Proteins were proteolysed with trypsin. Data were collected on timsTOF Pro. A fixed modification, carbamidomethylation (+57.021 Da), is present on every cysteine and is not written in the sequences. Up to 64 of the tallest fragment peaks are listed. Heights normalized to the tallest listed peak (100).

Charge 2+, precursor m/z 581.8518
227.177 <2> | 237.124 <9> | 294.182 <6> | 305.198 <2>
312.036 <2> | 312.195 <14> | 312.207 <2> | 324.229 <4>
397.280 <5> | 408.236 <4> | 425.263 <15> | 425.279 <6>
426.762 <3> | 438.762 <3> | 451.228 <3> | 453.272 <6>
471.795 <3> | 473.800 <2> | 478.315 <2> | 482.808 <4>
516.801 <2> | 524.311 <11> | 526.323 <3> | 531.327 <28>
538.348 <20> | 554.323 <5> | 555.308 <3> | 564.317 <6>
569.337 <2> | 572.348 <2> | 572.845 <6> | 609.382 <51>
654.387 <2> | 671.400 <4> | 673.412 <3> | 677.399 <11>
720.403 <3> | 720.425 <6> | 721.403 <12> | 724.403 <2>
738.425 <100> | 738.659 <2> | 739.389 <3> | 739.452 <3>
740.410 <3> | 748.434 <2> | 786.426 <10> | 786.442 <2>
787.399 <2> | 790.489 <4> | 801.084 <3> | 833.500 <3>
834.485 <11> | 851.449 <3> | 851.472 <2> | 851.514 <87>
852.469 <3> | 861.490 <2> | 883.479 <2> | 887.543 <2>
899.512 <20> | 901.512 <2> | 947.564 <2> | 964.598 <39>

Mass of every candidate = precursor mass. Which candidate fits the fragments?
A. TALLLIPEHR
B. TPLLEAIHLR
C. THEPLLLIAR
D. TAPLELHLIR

B.

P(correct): 0.99
Annotation: 738.425 (b7), 851.514 (y7), 609.382 (y5), 964.598 (y8), 531.327 (y9(2+)), 538.348 (y4), 425.263 (y3), 312.195 (b3), 721.403 (y6-NH3), 524.311 (PLLEA internal), 834.485 (y7-NH3), 572.845 (parent-H2O(2+)), 425.279 (b4), 720.425 (b7-H2O), 453.272 (PLLE internal), 294.182 (b3-H2O), 397.280 (a4), 554.323 (b5), 324.229 (PLL internal), 482.808 (y8(2+)), 408.236 (y3-NH3), 526.323 (a5), 833.500 (y7-H2O), 947.564 (y8-NH3), 305.198 (y5(2+)), 473.800 (y8-H2O(2+)), 227.177 (LL internal)